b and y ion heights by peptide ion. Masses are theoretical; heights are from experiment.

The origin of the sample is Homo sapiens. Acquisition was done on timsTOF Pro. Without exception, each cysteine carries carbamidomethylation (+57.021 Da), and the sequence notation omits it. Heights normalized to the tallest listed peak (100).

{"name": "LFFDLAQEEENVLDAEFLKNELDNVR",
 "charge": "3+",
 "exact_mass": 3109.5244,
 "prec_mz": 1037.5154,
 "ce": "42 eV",
 "x": [523.26, 724.38, 859.43, 944.99, 1202.58, 1238.10, 1352.16],
 "RelativeIntensity": [67, 52, 91, 40, 100, 90, 82],
 "annotation": ["b4", "y12++", "y7", "y16++", "y20++", "y21++", "y23++"]}

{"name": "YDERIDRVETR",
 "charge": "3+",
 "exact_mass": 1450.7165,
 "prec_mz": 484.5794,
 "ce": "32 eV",
 "x": [276.17, 330.69, 405.21, 444.75, 474.73, 504.28, 564.24, 587.32, 588.79, 639.31, 644.83, 792.35],
 "RelativeIntensity": [100, 81, 74, 47, 87, 64, 43, 82, 10, 50, 63, 78],
 "annotation": ["y2", "y5++", "y3", "y7++", "b7++", "y4", "b4", "y9++", "b9++", "b10++", "y10++", "b6"]}

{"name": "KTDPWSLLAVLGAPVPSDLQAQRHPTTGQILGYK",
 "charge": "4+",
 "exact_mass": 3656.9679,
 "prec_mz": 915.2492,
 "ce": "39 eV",
 "x": [345.18, 471.26, 506.78, 556.31, 612.85, 641.36, 676.88, 828.43, 879.49, 941.51, 1012.55, 1055.56, 1080.59, 1111.61, 1153.62, 1189.13, 1217.65, 1224.70, 1291.20, 1352.76],
 "RelativeIntensity": [35, 17, 61, 100, 36, 66, 31, 20, 56, 7, 54, 45, 40, 48, 36, 25, 39, 41, 32, 32],
 "annotation": ["b3", "b8++", "b9++", "b10++", "b11++", "b12++", "b13++", "b7", "y8", "b8", "b9", "y19++", "b21++", "b10", "y21++", "y22++", "y23++", "b11", "b24++", "b13"]}

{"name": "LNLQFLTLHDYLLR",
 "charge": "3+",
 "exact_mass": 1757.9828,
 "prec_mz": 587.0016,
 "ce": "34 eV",
 "x": [228.13, 341.22, 408.72, 465.26, 515.79, 564.35, 572.33, 616.35, 645.86, 679.38, 709.89, 766.44, 816.44, 823.46, 929.52, 1030.57, 1143.65, 1290.72],
 "RelativeIntensity": [54, 64, 70, 69, 67, 100, 67, 38, 80, 41, 65, 67, 73, 56, 47, 52, 36, 19],
 "annotation": ["b2", "b3", "y6++", "y7++", "y8++", "y4", "y9++", "b5", "y10++", "y5", "y11++", "y12++", "y6", "y13++", "y7", "y8", "y9", "y10"]}

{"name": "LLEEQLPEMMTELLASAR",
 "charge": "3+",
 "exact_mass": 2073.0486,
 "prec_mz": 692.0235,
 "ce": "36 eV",
 "x": [404.23, 517.31, 613.32, 630.39, 726.40, 731.38, 759.44, 860.48, 952.50, 991.52, 1083.54, 1122.56],
 "RelativeIntensity": [35, 89, 37, 57, 60, 28, 54, 100, 40, 16, 30, 40],
 "annotation": ["y4", "y5", "b5", "y6", "b6", "y13++", "y7", "y8", "b8", "y9", "b9", "y10"]}

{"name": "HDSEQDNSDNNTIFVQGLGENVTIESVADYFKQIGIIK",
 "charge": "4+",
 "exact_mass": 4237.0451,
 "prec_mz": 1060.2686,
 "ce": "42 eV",
 "x": [628.72, 679.25, 712.25, 809.32, 913.01, 951.40, 1028.36, 1084.09, 1142.40, 1169.14, 1357.49, 1470.57],
 "RelativeIntensity": [100, 61, 69, 79, 25, 50, 38, 26, 54, 70, 35, 32],
 "annotation": ["b11++", "b12++", "b6", "b14++", "y16++", "b17++", "b9", "y19++", "b10", "y21++", "b12", "b13"]}

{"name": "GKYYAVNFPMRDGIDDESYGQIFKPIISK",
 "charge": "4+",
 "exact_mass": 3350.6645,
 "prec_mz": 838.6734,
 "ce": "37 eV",
 "x": [234.14, 349.19, 512.25, 557.37, 565.85, 647.38, 682.36, 685.46, 690.90, 796.40, 806.90, 832.53, 864.41, 870.45, 921.93, 945.61, 1029.96, 1040.52, 1111.50, 1130.69, 1140.01, 1205.11, 1334.11, 1335.67],
 "RelativeIntensity": [65, 75, 67, 85, 100, 36, 65, 7, 39, 38, 20, 36, 86, 89, 96, 53, 86, 72, 7, 35, 73, 67, 48, 63],
 "annotation": ["y2", "b3", "b4", "y5", "y10++", "y11++", "b6", "y6", "y12++", "b7", "b14++", "y7", "b15++", "y15++", "b16++", "y8", "b18++", "b9", "b19++", "y10", "b20++", "y21++", "b23++", "y23++"]}

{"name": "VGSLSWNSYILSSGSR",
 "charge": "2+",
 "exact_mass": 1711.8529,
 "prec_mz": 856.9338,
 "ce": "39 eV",
 "x": [244.13, 319.17, 357.21, 406.20, 444.25, 493.24, 606.32, 630.32, 719.40, 882.47, 969.50, 994.46, 1083.54, 1269.62, 1356.65],
 "RelativeIntensity": [58, 57, 45, 50, 100, 36, 50, 64, 50, 54, 73, 44, 32, 49, 61],
 "annotation": ["b3", "y3", "b4", "y4", "b5", "y5", "y6", "b6", "y7", "y8", "y9", "b9", "y10", "y11", "y12"]}